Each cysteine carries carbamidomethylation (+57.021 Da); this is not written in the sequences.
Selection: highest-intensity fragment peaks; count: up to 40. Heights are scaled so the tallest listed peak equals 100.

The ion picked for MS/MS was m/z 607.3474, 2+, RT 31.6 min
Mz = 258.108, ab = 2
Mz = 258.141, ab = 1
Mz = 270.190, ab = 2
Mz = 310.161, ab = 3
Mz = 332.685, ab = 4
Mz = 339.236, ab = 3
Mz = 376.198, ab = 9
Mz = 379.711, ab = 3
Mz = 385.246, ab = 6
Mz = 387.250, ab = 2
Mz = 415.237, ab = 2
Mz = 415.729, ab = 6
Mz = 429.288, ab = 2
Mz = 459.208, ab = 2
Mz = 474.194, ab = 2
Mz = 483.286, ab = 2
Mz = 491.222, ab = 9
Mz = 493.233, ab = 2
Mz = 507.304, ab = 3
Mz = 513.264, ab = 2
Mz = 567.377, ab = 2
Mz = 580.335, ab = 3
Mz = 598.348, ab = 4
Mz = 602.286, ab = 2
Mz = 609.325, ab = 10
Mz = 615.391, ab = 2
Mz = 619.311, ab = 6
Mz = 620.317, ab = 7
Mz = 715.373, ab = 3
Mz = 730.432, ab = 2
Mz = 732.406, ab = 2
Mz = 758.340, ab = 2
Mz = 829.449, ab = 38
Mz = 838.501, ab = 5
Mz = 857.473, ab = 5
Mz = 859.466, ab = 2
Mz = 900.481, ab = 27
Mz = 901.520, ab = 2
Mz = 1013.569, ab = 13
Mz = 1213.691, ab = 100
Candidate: VLTIPNTVNSR (0.35) or SIGVENLKPEK (0.05)
More than one peptide fits the precursor and some of the fragments.
Neutral mass: 1212.680 Da
Peak labels, taking the likeliest candidate: 376.198: y3, 900.481: y8, 838.501: b8, 598.348: parent-H2O++, 1213.691: parent

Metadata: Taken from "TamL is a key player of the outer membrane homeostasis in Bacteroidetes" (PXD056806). The sample originates from Flavobacterium johnsoniae. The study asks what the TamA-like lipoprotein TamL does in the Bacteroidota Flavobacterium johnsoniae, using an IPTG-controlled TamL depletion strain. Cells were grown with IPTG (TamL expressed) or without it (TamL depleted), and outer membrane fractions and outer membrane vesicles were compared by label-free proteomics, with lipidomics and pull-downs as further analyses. Conditions of this sample: medium: CYE medium. Cleavage enzyme: trypsin. Measured on timsTOF Pro.